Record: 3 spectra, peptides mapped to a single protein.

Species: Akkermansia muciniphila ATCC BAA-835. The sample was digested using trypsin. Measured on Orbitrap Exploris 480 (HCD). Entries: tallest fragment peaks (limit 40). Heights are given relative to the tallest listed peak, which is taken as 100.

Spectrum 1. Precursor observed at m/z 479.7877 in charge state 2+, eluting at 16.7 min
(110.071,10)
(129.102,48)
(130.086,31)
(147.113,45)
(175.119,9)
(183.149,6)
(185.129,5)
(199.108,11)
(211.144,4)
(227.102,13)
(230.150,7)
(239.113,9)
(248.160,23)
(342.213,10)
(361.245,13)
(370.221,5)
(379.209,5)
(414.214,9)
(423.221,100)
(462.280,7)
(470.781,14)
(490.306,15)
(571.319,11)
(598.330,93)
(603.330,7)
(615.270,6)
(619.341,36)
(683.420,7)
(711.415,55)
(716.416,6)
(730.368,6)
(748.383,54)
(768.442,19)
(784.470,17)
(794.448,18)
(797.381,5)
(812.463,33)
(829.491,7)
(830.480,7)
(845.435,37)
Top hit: GGVRLDLTK
Certainty: firm
Assignments: 598.330 b6+, 711.415 b7+, 129.102 y1-H2O+, 147.113 y1+, 812.463 b8+, 130.086 y1-NH3+, 248.160 y2+, 794.448 b8-H2O+, 784.470 a8+, 470.781 precursor-H2O++, 361.245 y3+, 683.420 a7+, 230.150 y2-H2O+, 370.221 b4+

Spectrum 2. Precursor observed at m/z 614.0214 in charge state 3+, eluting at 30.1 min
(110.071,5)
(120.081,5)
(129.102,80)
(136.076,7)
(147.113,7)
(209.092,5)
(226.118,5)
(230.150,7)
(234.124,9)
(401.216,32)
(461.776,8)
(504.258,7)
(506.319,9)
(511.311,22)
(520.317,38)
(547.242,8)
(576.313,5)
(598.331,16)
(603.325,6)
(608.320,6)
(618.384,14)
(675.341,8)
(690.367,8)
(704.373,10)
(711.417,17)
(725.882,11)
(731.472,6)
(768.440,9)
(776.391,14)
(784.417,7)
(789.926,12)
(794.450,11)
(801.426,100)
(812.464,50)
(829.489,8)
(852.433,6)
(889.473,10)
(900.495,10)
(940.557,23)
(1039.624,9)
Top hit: GGVRLDLTKVPTVNGWK
Certainty: firm
Assignments: 801.426 y7+, 129.102 y1-H2O+, 812.464 b8+, 520.317 b10++, 401.216 y7++, 940.557 b9+, 511.311 b10-H2O++, 711.417 b7+, 598.331 b6+, 794.450 b8-H2O+, 704.373 y6+, 900.495 y8+, 1039.624 b10+, 461.776 b9-H2O++, 230.150 internal TK, 147.113 y1+, 504.258 y4+, 603.325 y5+

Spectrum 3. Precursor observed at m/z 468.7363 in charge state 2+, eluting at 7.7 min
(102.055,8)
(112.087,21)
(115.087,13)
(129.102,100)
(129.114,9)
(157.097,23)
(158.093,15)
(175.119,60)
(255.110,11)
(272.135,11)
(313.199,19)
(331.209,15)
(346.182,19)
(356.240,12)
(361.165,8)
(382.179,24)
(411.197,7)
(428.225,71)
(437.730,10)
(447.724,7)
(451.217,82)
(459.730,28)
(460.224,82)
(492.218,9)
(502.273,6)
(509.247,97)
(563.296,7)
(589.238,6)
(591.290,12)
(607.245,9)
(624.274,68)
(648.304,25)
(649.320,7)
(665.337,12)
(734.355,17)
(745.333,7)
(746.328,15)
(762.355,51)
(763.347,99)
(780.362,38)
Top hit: GVRDYGNR
Certainty: firm
Assignments: 129.102 a2+, 763.347 y6-NH3+, 509.247 y4+, 460.224 precursor-NH3++, 428.225 b4+, 624.274 y5+, 175.119 y1+, 762.355 b7+, 459.730 precursor-H2O++, 648.304 b6+, 382.179 y6-NH3++, 157.097 b2+, 112.087 imm. R-NH3, 313.199 b3+, 346.182 y3+, 734.355 a7+, 158.093 y1-NH3+, 591.290 b5+, 272.135 y2-NH3+, 492.218 y4-NH3+, 607.245 y5-NH3+, 129.114 imm. R, 745.333 b7-NH3+, 411.197 b4-NH3+, 563.296 a5+

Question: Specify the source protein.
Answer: Phosphoribosylformylglycinamidine synthase subunit PurL (purL, B2UP02).

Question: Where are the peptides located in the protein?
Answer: GVRDYGNR (204-211), GGVRLDLTK (707-715), GGVRLDLTKVPTVNGWK (707-723).

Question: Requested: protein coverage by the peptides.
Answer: Sequence coverage is 3% (25 of 800 residues).